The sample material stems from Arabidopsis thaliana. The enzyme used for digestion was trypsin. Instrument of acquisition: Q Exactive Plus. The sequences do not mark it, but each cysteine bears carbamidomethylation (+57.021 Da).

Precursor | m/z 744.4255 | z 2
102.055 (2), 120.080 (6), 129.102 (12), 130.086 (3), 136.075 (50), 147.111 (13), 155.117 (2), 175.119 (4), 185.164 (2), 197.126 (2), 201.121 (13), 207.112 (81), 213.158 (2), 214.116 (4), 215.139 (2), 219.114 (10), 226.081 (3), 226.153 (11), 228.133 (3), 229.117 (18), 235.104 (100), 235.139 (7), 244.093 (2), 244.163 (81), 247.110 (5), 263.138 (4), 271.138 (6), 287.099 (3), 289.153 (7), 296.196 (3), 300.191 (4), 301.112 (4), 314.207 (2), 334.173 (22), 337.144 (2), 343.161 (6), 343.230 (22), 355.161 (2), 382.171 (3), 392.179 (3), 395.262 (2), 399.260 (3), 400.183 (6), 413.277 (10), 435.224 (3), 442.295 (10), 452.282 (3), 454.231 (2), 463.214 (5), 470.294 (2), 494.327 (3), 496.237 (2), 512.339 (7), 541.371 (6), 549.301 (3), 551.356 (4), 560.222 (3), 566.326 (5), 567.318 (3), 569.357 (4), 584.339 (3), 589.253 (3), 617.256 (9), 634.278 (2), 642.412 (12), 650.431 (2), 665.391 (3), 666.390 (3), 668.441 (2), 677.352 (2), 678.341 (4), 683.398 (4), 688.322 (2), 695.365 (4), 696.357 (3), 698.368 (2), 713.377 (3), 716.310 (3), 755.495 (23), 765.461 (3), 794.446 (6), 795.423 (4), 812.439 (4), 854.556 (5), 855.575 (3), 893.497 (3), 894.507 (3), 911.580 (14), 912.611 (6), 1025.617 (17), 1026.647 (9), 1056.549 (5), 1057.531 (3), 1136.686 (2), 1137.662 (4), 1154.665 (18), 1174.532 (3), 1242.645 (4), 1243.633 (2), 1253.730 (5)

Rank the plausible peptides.
AYVENGVLTVVVPK
Probability: 99%

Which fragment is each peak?
imm E (102.055), y1-H2O (129.102), y1-NH3 (130.086), imm Y (136.075), y1 (147.111), VL-CO internal (185.164), VP internal (197.126), TV internal (201.121), a2 (207.112), VL internal (213.158), y2-H2O (226.153), VE internal (229.117), b2 (235.104), y2 (244.163), YV internal (263.138), NGV internal (271.138), VVP internal (296.196), TVV internal (300.191), ENG internal (301.112), b3 (334.173), y3 (343.230), YVE internal (392.179), VVVP internal (395.262), y4 (442.295), b4 (463.214), y5 (541.371), b5-NH3 (560.222), b6-NH3 (617.256), b6 (634.278), y6 (642.412), b7-NH3 (716.310), y7 (755.495), y8 (854.556), y9 (911.580), y10 (1025.617), y11 (1154.665), y12 (1253.730)

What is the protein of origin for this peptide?
15.7 kDa heat shock protein, peroxisomal (HSP15.7, Q9FHQ3), residues 106 to 119 (not unique: other genes encoding it, 1).

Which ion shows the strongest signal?
m/z 235.104 corresponds to b2, i.e. the first 2 residues (AY), charge 1+.